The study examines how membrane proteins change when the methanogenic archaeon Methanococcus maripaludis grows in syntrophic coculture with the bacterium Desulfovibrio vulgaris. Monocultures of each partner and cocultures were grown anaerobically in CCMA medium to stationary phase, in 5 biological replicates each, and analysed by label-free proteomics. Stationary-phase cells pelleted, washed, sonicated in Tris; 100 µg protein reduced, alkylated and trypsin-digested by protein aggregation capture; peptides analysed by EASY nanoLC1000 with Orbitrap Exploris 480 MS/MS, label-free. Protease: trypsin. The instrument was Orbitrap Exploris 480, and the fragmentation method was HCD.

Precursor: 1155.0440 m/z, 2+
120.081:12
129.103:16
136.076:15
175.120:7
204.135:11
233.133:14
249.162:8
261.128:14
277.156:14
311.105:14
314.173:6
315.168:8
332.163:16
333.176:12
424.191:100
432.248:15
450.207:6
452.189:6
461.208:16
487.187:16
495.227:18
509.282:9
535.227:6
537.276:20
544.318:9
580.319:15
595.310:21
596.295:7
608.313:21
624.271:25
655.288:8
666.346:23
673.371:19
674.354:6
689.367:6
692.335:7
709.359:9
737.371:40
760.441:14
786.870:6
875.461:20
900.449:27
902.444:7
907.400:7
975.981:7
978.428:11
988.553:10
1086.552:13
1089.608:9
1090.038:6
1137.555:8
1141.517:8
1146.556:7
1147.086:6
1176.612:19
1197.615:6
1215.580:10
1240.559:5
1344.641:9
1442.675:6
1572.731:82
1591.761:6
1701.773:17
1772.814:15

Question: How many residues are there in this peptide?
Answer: Its length is 20 residues.

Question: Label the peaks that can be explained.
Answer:
y2 +GK: 204.135
y3 +E: 333.176
y4 +V: 432.248
y5 +Y: 595.310
y6 +A: 666.346
y8 +YA: 900.449
y10 +SV: 1086.552
y12 +EE: 1344.641
y14 +PM: 1572.731
y14^2+: 786.870
y15 +E: 1701.773
y16 +A: 1772.814
b2 +LY: 277.156
b3 +M(ox): 424.191
b4 +I: 537.276
b5 +A: 608.313
y1-18: 129.103
y3-18: 315.168
b5-64: 544.318
a2: 249.162
a4: 509.282
a5: 580.319
M(ox)I-28 internal: 233.133
M(ox)I internal: 261.128
YM(ox) internal: 311.105
IAE internal: 314.173
M(ox)IA internal: 332.163
M(ox)IAE internal: 461.208
EPME internal: 487.187
YM(ox)IA internal: 495.227
immonium Y: 136.076

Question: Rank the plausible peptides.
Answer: LYM(ox)IAEPMEESVYAAYVEGK
Certainty: 99%

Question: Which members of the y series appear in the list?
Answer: y2, y3, y4, y5, y6, y8, y10, y12, y14, y15 and y16.

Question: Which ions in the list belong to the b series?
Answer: b2, b3, b4 and b5.

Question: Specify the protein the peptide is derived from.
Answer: Elongation factor 2 (fusA, Q6LXI2, Methanococcus maripaludis), residues 491 to 510.

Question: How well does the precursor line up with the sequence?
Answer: That is an error of +3.9 ppm, since the calculated m/z is 1155.0394.